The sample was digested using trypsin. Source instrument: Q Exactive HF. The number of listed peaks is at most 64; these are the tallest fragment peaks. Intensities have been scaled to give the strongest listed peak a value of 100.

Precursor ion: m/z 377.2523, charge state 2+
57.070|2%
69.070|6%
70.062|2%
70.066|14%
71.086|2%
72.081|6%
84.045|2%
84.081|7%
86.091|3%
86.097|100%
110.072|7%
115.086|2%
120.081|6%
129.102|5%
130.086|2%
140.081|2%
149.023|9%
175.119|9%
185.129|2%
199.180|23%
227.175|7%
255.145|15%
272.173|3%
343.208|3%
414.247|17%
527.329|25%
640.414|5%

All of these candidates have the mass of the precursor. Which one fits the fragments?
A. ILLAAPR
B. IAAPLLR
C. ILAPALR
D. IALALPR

Pick A, ILLAAPR.

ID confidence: almost certain
What each peak is: 70.066 = imm P | 86.097 = imm L/I | 175.119 = y1 | 185.129 = int(LA) | 199.180 = a2 | 227.175 = b2 | 255.145 = y2-NH3 | 272.173 = y2 | 343.208 = y3 | 414.247 = y4 | 527.329 = y5 | 640.414 = y6